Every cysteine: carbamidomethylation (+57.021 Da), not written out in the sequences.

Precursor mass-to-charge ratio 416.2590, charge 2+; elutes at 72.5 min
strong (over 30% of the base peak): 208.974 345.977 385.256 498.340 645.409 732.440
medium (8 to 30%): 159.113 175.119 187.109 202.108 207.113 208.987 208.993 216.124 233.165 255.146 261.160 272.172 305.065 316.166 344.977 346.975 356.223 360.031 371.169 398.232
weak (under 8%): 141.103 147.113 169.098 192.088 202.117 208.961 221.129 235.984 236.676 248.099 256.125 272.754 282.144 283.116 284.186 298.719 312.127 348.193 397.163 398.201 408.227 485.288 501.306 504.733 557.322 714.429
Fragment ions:
- y_1 +R, 175.119
- y_2 +P, 272.172
- y_3 +I, 385.256
- y_4 +I, 498.340
- y_5 +F, 645.409
- y_6 +S, 732.440
- b_2 +VS, 187.109
- y_2-NH3, 255.146
- y_6-H2O, 714.429
- b_2-H2O, 169.098
- b_3-H2O, 316.166
- a_2, 159.113
- int FI-CO, 233.165
- int FI, 261.160
- int SFI, 348.193
Sequence: VSFIIPR
Probability correct: 99%
Other contenders: nothing close
Modified residues: none
Precursor error: +2.4 ppm
Intensity explained: 47%
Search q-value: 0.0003
Specificity: one end was not made by the enzyme
Stretches of unproven order: none

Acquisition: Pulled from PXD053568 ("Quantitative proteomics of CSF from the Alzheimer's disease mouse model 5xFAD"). This sample is of Mus musculus origin. Experimental condition: material: cerebrospinal fluid. The protein sample was treated with trypsin for digestion. Instrument used: Q Exactive HF. Fragmentation used: HCD.